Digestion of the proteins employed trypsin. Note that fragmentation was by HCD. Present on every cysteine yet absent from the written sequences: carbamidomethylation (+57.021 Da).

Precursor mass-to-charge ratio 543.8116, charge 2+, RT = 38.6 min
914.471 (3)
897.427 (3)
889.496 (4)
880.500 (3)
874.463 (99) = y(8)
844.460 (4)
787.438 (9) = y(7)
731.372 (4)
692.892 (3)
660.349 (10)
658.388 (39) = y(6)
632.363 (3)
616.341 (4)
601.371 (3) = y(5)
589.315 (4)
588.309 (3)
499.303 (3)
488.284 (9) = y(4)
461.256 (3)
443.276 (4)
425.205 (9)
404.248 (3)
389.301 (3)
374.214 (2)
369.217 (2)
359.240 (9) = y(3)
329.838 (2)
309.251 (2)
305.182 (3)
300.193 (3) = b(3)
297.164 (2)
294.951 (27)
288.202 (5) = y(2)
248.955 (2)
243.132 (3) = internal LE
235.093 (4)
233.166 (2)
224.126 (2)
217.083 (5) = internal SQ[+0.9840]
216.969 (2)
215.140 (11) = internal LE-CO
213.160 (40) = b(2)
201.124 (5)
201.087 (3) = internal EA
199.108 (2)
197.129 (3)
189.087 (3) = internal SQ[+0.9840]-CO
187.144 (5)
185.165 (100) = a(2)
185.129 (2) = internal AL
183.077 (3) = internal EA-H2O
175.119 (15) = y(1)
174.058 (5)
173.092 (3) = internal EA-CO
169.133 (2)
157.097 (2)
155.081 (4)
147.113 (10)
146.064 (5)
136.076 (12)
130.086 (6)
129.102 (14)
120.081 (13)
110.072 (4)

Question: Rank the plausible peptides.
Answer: LVSQ[+0.9840]GLEALR, firm

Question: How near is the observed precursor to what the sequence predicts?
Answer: The theoretical value, m/z 543.8113, yields a relative error of +0.5 ppm.

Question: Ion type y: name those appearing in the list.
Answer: y1, y2, y3, y4, y5, y6, y7 and y8.

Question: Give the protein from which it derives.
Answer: Kinesin light chain 4 (KLC4, Q9NSK0), residues 28 to 37.